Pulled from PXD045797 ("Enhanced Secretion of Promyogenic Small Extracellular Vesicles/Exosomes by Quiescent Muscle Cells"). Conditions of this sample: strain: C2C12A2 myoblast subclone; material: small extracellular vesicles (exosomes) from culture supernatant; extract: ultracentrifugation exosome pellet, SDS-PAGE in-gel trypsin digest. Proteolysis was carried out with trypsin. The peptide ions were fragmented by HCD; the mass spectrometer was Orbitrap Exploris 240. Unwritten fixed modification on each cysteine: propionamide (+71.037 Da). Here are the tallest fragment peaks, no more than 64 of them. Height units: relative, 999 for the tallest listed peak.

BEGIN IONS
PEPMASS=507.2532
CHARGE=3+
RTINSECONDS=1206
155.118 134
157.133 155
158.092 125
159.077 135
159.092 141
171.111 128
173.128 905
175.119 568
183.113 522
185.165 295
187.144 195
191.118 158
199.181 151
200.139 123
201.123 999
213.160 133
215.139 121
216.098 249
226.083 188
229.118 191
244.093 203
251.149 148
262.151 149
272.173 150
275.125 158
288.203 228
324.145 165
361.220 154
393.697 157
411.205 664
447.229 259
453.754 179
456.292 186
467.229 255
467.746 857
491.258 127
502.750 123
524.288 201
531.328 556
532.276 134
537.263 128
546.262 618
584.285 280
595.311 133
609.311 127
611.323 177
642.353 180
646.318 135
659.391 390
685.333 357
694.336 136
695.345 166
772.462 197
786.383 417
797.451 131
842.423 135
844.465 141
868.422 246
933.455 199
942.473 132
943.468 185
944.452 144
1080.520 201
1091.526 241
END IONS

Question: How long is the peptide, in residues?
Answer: Peptide length = 14 residues.

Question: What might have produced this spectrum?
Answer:
  EVSISAFTTHSQGR (high)

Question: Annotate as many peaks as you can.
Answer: {"y1-17": 158.09, "y1": 175.12, "a2": 201.12, "b2": 229.12, "y7^2": 393.70, "y4": 447.23, "y8^2": 467.23, "y9^2": 502.75, "b10^2": 537.26, "y10^2": 546.26, "y5": 584.29, "y12^2": 646.32, "y6": 685.33, "y7": 786.38, "y8": 933.46, "y10": 1091.53}

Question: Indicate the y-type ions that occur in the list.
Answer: y1, y4, y5, y6, y7, y8, y9, y10 and y12.

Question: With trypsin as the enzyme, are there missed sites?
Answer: Zero missed sites.